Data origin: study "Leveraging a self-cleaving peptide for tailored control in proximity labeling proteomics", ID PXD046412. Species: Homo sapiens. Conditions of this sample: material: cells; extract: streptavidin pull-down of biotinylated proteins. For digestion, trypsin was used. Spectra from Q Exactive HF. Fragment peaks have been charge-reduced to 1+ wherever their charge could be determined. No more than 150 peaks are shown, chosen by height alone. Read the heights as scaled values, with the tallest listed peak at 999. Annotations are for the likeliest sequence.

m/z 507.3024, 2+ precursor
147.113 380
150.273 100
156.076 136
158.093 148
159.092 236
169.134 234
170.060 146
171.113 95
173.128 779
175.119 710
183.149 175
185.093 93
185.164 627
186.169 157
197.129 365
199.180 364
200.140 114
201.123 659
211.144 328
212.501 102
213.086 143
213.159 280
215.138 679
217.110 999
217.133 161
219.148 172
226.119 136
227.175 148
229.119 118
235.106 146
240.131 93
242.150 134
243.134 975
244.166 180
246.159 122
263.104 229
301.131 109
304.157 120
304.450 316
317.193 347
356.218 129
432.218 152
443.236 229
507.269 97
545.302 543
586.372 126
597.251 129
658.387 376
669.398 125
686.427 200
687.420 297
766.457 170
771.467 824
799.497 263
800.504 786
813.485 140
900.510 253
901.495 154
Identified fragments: 175.119 y1 +R; 246.159 y2 +A; 317.193 y3 +A; 432.218 y4 +D; 545.302 y5 +I; 658.387 y6 +L; 771.467 y7 +L; 900.510 y8 +E; 243.134 b2 +IE; 356.218 b3 +L; 158.093 y1-NH3; 215.138 a2
Proposed sequence: IELLIDAAR
Assignment confidence: very high, 99%
PTMs: none
Mass error: -1.4 ppm
Explained intensity: 32%
Bonds covered: 8 of 8
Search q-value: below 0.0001
Organism: Homo sapiens
Measured neutral mass: 1012.590 Da